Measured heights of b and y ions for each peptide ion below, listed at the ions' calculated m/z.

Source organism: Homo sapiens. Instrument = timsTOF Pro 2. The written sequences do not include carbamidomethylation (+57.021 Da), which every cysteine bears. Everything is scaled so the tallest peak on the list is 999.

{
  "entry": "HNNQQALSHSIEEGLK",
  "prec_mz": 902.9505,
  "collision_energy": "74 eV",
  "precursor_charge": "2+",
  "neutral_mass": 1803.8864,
  "MZ": [252.1091,317.2183,446.2609,494.2106,622.2692,775.4196,806.3904,893.4224,912.4785,999.5106,1030.4813,1183.6317,1230.5974,1359.6400,1488.6826],
  "I": [946,999,932,253,746,653,133,146,280,173,519,333,400,693,120],
  "annotation": ["b_2","y_3","y_4","b_4","b_5","y_7","b_7","b_8","y_8","y_9","b_9","y_11","b_11","b_12","b_13"]
}

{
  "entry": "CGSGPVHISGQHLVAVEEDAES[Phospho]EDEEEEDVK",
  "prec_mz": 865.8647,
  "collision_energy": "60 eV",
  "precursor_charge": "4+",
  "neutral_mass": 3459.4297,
  "MZ": [218.0594,246.1812,305.0914,310.1503,348.1501,361.2082,362.1129,404.6922,439.1929,448.2082,459.1656,476.7189,490.2508,540.7482,558.2341,561.2277,609.2776,619.2933,644.7269,665.8197,695.2930,709.2482,715.3539,744.7667,748.3359,750.8724,800.4067,802.2802,808.3770,864.9279,866.8015,877.3785,895.4091,929.4492,952.4305,986.9627,992.4055,1016.3755,1022.4813,1080.4891,1087.0026,1121.4481,1122.4518,1217.5480,1235.0231,1283.5212,1288.4464,1292.5365,1330.6321,1357.0579,1383.5793,1417.4890,1421.5791,1429.7004,1486.1005,1488.5261,1500.7375,1550.1693,1599.8060,1603.5531,1608.1351,1657.6694,1728.8486,1732.5957,1861.6383,1972.9182],
  "I": [83,249,291,12,51,554,100,98,56,45,93,57,610,76,185,36,999,379,17,633,544,62,648,37,399,601,357,7,272,265,57,430,222,237,149,864,466,31,410,639,120,124,80,119,21,6,179,39,41,14,10,53,30,94,32,33,27,26,49,7,6,29,15,28,15,7],
  "annotation": ["b_2","y_2","b_3","y_5(2+)","b_7(2+)","y_3","b_4","b_8(2+)","y_7(2+)","b_9(2+)","b_5","b_10(2+)","y_4","b_11(2+)","b_6","y_9(2+)","b_12(2+)","y_5","y_10(2+)","b_13(2+)","b_7","y_11(2+)","b_14(2+)","y_12(2+)","y_6","b_15(2+)","b_16(2+)","y_13(2+)","b_8","b_17(2+)","y_14(2+)","y_7","b_9","b_18(2+)","b_10","b_19(2+)","y_8","y_17(2+)","b_20(2+)","b_11","b_21(2+)","y_9","y_19(2+)","b_12","b_23(2+)","y_22(2+)","y_10","b_24(2+)","b_13","b_25(2+)","y_24(2+)","y_11","b_26(2+)","b_14","b_27(2+)","y_12","b_15","y_27(2+)","b_16","y_13","b_29(2+)","b_30(2+)","b_17","y_14","y_15","b_19"]
}

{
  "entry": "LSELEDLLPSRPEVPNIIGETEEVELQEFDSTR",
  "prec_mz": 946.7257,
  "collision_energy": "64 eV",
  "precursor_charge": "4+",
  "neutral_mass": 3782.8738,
  "MZ": [276.1666,363.1987,478.2256,625.2940,687.3196,740.3881,754.3366,800.4036,882.3952,895.4702,913.4877,995.4792,1008.5542,1124.5219,1352.6328,1578.8374],
  "I": [990,999,405,339,556,519,744,217,330,490,339,179,481,537,94,198],
  "annotation": ["y_2","y_3","y_4","y_5","b_6","b_13(2+)","y_6","b_7","y_7","b_16(2+)","b_8","y_8","b_18(2+)","y_9","y_11","b_14"]
}